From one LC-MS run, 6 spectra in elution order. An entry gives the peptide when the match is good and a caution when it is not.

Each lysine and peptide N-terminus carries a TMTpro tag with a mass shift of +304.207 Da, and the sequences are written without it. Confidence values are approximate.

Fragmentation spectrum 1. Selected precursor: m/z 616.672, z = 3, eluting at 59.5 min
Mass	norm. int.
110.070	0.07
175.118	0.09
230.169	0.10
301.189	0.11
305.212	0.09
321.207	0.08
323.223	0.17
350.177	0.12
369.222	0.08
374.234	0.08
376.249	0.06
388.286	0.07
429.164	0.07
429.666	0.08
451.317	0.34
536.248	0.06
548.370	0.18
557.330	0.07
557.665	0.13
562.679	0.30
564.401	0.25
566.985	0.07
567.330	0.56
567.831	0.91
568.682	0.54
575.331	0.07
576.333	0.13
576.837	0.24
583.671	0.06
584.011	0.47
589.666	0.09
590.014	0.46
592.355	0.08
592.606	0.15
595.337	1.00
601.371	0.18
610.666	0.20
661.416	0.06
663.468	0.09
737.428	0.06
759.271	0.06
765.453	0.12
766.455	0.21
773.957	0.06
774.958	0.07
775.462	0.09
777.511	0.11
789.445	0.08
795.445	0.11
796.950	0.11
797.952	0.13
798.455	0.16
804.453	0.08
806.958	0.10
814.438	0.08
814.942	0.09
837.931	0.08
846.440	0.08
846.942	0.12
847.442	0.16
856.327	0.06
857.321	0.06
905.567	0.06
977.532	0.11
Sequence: ARS(+79.97)PM(+15.99)QNVLK, 98%
Chemical formula: C64[13C]14H137N18[15N]4O24PS | Backbone bonds with an ion: 7 of 9 | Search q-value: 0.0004 | Residues the ladder does not order: R2-S3, P4-M5
Fragment ions:
y1	451.317
y2	564.401
y3	663.468
y4	777.511
y5	905.567
y7++	575.331
b1	376.249
b3++	350.177
b6++	536.248
b3-H3PO4	601.371
b3-H3PO4++	301.189
prec-H3PO4+++	584.011
prec-CH4SO+++	595.337
prec-H2O+++	610.666
intact tag	305.212

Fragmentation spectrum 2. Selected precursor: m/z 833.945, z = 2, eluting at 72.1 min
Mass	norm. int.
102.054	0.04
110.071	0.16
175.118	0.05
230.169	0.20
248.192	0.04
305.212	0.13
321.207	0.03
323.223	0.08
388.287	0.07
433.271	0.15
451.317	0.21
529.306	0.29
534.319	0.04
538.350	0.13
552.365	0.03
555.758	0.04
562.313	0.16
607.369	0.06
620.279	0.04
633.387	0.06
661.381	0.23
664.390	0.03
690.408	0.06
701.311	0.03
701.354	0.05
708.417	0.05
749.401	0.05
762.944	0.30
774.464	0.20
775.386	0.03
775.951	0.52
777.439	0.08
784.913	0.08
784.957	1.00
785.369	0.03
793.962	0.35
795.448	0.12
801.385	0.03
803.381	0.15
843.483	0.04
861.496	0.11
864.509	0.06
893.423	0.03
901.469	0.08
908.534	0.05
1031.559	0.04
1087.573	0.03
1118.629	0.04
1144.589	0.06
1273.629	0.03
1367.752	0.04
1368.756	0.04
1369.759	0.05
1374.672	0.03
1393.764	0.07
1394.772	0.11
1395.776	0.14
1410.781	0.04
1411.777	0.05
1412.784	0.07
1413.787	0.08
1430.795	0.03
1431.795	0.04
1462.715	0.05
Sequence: QEVISTS(+79.97)SK, 90%; else QEVIST(+79.97)SSK, 5%
The fragments leave the site open.
Chemical formula: C56[13C]14H122N13[15N]4O26P | Backbone bonds with an ion: 7 of 8 | Residues the ladder does not order: T6-S7
Fragment ions (first sequence):
y1	451.317
y2	538.350
y5	893.423
b1	433.271
b2	562.313
b3	661.381
b4	774.464
b5	861.496
y3-H3PO4	607.369
y4-H3PO4	708.417
y5-H3PO4	795.448
y6-H3PO4	908.534
y7-H2O	1087.573
b5-H2O	843.483
b7-H3PO4	1031.559
a2	534.319
a3	633.387
prec-H3PO4++	784.957
Imm-E	102.054
intact tag	305.212

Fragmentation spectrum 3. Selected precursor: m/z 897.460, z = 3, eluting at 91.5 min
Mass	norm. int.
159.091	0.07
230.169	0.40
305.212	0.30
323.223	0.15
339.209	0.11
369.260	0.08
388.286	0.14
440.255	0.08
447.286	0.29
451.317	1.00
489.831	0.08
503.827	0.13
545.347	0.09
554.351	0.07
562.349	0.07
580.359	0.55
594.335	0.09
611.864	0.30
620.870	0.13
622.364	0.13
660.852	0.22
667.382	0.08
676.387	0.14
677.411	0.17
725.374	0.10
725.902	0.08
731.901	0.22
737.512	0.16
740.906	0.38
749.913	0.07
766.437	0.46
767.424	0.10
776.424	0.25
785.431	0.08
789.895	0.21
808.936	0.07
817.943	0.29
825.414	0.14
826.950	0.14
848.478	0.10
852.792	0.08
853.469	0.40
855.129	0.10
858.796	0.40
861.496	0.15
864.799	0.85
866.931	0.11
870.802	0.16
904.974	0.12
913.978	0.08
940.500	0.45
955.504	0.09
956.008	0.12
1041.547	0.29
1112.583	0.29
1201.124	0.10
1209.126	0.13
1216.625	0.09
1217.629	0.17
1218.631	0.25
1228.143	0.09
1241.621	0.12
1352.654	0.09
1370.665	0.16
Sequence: KSS(+79.97)LTDEEATSSWEK, 80%; else KS(+79.97)SLTDEEATSSWEK, 15%
The fragments leave the site open.
Fragment ions (first sequence):
y1	451.317
y2	580.359
y3	766.437
y4	853.469
y5	940.500
y6	1041.547
y7	1112.583
y8	1241.621
y9	1370.665
b1	737.512
b1++	369.260
b6++	660.852
b7++	725.374
b8++	789.895
b9++	825.414
y2-H2O	562.349
y9-H2O	1352.654
b3-H3PO4++	447.286
b4-H3PO4++	503.827
b5-H3PO4++	554.351
b5-H2O++	594.335
b6-H3PO4++	611.864
b7-H3PO4++	676.387
b8-H3PO4++	740.906
b9-H3PO4++	776.424
b10-H3PO4++	826.950
b10-H2O++	866.931
b12-H3PO4++	913.978
prec-H3PO4+++	864.799
Imm-W	159.091
intact tag	305.212

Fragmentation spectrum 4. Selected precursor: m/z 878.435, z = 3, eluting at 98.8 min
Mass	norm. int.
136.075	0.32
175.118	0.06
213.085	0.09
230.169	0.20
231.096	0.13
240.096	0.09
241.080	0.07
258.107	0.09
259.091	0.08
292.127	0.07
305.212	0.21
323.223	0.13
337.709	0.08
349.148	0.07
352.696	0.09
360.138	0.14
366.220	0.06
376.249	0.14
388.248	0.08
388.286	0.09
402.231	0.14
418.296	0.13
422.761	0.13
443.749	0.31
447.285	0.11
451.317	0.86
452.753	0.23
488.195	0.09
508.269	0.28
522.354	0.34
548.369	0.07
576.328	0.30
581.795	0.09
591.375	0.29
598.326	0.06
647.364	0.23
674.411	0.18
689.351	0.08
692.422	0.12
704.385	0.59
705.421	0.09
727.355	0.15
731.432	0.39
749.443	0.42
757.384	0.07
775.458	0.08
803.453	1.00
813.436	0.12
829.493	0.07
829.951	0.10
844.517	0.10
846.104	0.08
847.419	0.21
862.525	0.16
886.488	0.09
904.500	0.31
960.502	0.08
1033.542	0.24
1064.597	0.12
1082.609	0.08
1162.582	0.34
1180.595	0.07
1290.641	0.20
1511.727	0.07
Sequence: AAEAGVTEEQYGYLGTS(+79.97)AK, 99%
Chemical formula: C100[13C]14H180N23[15N]4O41P | Backbone bonds with an ion: 16 of 18 | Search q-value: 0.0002 | Residues the ladder does not order: G12-Y13, G15-T16
Fragment ions:
y1	451.317
y2	522.354
y3	689.351
y5	847.419
y6	960.502
y8	1180.595
b1	376.249
b2	447.285
b3	576.328
b4	647.364
b5	704.385
b6	803.453
b7	904.500
b8	1033.542
b9	1162.582
b10	1290.641
y3-H3PO4	591.375
y4-H3PO4	692.422
y5-H3PO4	749.443
y6-H3PO4	862.525
y8-H3PO4	1082.609
y8-H2O++	581.795
y10-H2O++	727.355
b7-H2O	886.488
a6	775.458
int. TE-H2O	213.085
int. TE	231.096
int. EQ-H2O	240.096
int. EE-H2O	241.080
int. EQ	258.107
int. EE	259.091
int. QY	292.127
int. QYG	349.148
int. TEE	360.138
int. TEEQ	488.195
Imm-Y	136.075
intact tag	305.212

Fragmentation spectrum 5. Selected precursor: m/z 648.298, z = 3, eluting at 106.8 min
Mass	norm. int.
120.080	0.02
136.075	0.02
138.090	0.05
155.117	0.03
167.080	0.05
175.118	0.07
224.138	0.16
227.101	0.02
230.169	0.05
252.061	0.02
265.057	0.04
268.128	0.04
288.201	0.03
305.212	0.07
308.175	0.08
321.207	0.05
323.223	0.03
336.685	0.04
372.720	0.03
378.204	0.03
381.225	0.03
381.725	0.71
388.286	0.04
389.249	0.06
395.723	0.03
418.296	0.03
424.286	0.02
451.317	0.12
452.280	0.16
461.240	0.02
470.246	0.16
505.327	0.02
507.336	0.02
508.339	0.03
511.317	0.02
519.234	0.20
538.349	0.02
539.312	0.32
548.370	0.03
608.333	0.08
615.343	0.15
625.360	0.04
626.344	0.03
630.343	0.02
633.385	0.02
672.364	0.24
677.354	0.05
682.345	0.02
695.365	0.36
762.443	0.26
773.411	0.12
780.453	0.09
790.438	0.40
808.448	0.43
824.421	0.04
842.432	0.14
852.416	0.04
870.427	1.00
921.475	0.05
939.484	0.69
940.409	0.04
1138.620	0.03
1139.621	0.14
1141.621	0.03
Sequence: FSSS(+79.97)IPS(+79.97)TGPETLR, 90%
Chemical formula: C72[13C]7H130N18[15N]2O32P2 | Backbone bonds with an ion: 11 of 13 | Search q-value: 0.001 | Residues the ladder does not order: S4-I5, P10-E11
Fragment ions:
y1	175.118
y2	288.201
y3	389.249
y5	615.343
y5++	308.175
y6	672.364
y6++	336.685
y7	773.411
y8	940.409
y9++	519.234
b1	452.280
b2	539.312
b3	626.344
y7-H2O++	378.204
y8-H3PO4	842.432
y9-H3PO4	939.484
y9-H3PO4++	470.246
b3-H2O	608.333
b4-H3PO4	695.365
b5-H3PO4	808.448
a1	424.286
a2	511.317
int. PE	227.101
int. PS(+79.97)	265.057
Imm-F	120.080
intact tag	305.212

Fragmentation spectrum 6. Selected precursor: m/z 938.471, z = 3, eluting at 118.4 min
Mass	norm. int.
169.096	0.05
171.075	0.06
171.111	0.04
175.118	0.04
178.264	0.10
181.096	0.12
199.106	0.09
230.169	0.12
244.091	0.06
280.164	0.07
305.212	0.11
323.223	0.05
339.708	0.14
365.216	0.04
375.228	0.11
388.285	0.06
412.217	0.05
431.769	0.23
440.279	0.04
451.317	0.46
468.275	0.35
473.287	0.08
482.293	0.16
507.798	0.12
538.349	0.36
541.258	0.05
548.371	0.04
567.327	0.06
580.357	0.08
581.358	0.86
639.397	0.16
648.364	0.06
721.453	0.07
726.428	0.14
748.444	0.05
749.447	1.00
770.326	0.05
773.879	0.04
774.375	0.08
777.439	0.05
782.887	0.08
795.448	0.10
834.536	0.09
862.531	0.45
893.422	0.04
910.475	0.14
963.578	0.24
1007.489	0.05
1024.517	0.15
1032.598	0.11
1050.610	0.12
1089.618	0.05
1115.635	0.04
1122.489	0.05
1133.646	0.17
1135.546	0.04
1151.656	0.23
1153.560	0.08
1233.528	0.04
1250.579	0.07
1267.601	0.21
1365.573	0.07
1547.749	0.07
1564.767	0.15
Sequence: YLPAITSTPTVNENDS(+79.97)STSK, 98%
Chemical formula: C106[13C]14H196N25[15N]4O45P | Backbone bonds with an ion: 14 of 19 | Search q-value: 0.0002 | Residues the ladder does not order: P3-A4, P9-V11, N12-E13, N14-D15
Fragment ions:
y1	451.317
y2	538.349
y3	639.397
y4	726.428
y5	893.422
y7	1122.489
y9	1365.573
b1	468.275
b2	581.358
b4	749.447
b5	862.531
b6	963.578
b7	1050.610
b8	1151.656
y5-H3PO4	795.448
y6-H3PO4	910.475
y7-H3PO4	1024.517
y8-H3PO4	1153.560
y8-H2O	1233.528
y9-H3PO4	1267.601
y12-H3PO4	1564.767
y12-H3PO4++	782.887
b7-H2O	1032.598
b8-H2O	1133.646
a1	440.279
a4	721.453
a5	834.536
int. PA	169.096
int. TP-CO	171.111
int. TP-H2O	181.096
int. TP	199.106
int. NE	244.091
int. PTVN	412.217
int. PTVNE	541.258
intact tag	305.212

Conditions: Phosphoproteomics runs (pSer/pThr/pTyr) of TMT-labelled multiplexed samples, acquired in several TMT batches, each fractionated before LC-MS. Digestion: trypsin. Fragmentation method: HCD.